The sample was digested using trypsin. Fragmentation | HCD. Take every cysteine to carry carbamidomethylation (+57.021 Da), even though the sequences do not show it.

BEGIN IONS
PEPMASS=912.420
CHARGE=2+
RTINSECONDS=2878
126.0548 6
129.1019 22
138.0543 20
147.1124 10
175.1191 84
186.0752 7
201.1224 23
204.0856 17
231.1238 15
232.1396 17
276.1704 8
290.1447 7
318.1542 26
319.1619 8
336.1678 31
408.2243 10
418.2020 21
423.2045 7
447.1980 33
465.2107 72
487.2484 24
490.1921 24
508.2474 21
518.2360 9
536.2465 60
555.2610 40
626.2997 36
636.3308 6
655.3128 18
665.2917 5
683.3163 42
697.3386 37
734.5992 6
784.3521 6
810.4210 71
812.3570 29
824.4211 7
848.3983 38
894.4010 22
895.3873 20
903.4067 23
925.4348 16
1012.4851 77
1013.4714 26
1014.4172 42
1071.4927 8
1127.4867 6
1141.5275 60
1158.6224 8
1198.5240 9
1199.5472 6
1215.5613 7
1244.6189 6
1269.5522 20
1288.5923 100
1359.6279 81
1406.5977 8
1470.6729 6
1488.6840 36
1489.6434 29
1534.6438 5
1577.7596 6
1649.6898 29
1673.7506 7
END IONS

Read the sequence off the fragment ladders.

From precursor m/z 912.420 and charge 2+, the neutral mass comes to 1822.825 Da.

y series from the C-terminal end, starting value H2O + H+ (19.018):
y1 175.1191: +156.1013 = R
y2 290.1447: +115.0256 = D
y3 418.2020: +128.0573 = Q
y4 555.2610: +137.0590 = H
y5 626.2997: +71.0387 = A
y6 697.3386: +71.0389 = A
y7 810.4210: +113.0824 = L/I
y8 925.4348: +115.0138 = D
y9 1012.4851: +87.0503 = S
y10 1141.5275: +129.0424 = E
y11 1288.5923: +147.0648 = F
y12 1359.6279: +71.0356 = A
y13 1488.6840: +129.0561 = E
From: last y ion; to: whole peptide (MH+); difference: 335.15 = an unassigned stretch

b ions read from the N-terminal end; the starting point is a proton (1.007):
b(n) 683.3163: +682.3090 = an unassigned stretch
b(n) 812.3570: +129.0407 = E
b(n) 1014.4172: +202.0602 = a gap (could be A + M, or D + S, in either order)

Partial sequence: [335.15 Da]EAFESDLAAHQDR. L is written for L/I.

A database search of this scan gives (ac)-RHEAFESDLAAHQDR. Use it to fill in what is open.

Gap 335.15 -> (ac)-RH (335.171)
Whole peptide: calculated 1822.835 Da, measured 1822.825.

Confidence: 99%
Identified fragments: 1288.5923 is y11, 175.1191 is y1, 1359.6279 is y12, 1012.4851 is y9, 810.4210 is y7, 1141.5275 is y10, 1014.4172 is b8, 683.3163 is b5, 555.2610 is y4, 697.3386 is y6, 1488.6840 is y13, 626.2997 is y5, 812.3570 is b6, 903.4067 is prec-H2O^2, 418.2020 is y3, 925.4348 is y8, 290.1447 is y2, 1470.6729 is y13-H2O